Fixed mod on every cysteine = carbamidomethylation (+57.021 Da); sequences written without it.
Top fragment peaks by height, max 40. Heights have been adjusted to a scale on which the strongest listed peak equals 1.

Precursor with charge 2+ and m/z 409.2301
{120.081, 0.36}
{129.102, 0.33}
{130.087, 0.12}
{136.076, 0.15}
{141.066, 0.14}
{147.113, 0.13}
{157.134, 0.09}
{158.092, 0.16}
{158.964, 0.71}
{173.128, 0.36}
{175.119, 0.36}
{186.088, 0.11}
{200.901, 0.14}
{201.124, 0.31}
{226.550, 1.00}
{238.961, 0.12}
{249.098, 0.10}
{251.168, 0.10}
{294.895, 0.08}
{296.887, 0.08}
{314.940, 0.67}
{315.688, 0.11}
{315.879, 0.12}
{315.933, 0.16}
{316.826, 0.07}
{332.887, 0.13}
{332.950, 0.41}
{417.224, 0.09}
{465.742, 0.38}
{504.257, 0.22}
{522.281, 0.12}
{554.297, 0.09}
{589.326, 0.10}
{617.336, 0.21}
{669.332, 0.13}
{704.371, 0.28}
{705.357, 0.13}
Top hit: LSLSGGQR (0.99)
Elemental formula: C33H60N12O12; Calculated monoisotopic mass: 816.4454 Da; Mass error: +0.3 ppm; Bonds covered: 5 of 7; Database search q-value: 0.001; Residues whose order the peaks leave open: G5-Q7
Peak assignments: 158.092 [y1-NH3], 173.128 [a2], 175.119 [y1], 201.124 [b2], 417.224 [y4], 504.257 [y5], 617.336 [y6], 704.371 [y7]

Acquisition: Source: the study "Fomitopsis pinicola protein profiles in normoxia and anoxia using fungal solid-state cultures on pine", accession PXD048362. Derived from Fomitopsis pinicola. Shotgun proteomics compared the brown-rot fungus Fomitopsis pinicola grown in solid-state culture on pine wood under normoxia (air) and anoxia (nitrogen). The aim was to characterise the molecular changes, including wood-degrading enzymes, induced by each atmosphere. Digestion was done with trypsin. The instrument used was Orbitrap Exploris 480.